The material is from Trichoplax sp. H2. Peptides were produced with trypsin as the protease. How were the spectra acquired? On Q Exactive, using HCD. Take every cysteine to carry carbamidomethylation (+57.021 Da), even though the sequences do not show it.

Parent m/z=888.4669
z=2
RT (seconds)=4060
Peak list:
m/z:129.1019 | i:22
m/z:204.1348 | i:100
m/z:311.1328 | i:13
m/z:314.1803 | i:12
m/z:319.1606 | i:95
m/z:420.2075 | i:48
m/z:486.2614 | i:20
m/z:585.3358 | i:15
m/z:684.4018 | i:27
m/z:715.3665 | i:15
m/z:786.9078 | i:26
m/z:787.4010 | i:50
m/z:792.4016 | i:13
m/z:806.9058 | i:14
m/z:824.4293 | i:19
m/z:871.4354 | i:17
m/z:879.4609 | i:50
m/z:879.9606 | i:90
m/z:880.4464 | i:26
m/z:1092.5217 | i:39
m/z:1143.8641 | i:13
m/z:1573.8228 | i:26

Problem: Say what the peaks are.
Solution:
129.1019 → y1-18
204.1348 → y2
314.1803 → b3
319.1606 → y3
420.2075 → y4
486.2614 → b5
585.3358 → b6
684.4018 → b7
786.9078 → b15^2
787.4010 → y15-17^2
792.4016 → y8
806.9058 → b16-17^2
824.4293 → y16^2
879.4609 → precursor-18^2
879.9606 → precursor-17^2
1092.5217 → y10

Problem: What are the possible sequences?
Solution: KGQTAVVHYTGTLTN(deam)GK
Confidence: secure
Alternative assignments: n/a

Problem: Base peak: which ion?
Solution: Peak at m/z 204.1348, assigned y2: the last 2 residues (GK), charge 1+.

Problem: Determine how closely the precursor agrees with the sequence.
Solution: The calculated m/z comes out at 888.4680, for an error of -1.2 ppm.